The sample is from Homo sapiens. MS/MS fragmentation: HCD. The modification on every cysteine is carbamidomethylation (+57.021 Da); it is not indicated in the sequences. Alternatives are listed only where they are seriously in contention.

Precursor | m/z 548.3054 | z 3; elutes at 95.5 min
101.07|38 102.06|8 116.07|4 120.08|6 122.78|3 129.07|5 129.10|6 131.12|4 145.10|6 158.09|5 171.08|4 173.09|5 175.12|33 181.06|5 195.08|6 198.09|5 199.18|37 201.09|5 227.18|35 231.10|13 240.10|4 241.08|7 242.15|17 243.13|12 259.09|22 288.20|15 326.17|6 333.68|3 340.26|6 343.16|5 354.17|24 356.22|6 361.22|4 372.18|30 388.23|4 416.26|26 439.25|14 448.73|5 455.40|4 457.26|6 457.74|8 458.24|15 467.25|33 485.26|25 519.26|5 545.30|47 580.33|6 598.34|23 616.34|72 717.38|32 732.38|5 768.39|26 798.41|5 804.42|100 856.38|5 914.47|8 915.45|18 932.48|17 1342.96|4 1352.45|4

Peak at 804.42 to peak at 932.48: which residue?
Gap of 128.06 observed, consistent with residue mass 128.06 for glutamine (Q).

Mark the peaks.
immonium Q 101.07 | a1 102.06 | int(TA-CO) 145.10 | y1-NH3 158.09 | int(TA) 173.09 | y1 175.12 | int(LL-CO) 199.18 | int(AE) 201.09 | int(LL) 227.18 | a2 231.10 | b2-H2O 241.08 | int(LQ) 242.15 | int(EL) 243.13 | b2 259.09 | y2 288.20 | int(LLL) 340.26 | b3-H2O 354.17 | int(ELL) 356.22 | b3 372.18 | y3 416.26 | a4 457.26 | y8-H2O++ 457.74 | b4-H2O 467.25 | b4 485.26 | y4 545.30 | b5-H2O 580.33 | b5 598.34 | y5 616.34 | y6 717.38 | y7 804.42 | y8-H2O 914.47 | y8-NH3 915.45 | y8 932.48

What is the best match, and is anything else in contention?
EELLLLQSTAEQLR
Match probability: 99%

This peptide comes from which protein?
Neuronal pentraxin receptor (NPTXR, O95502), residues 121 to 134.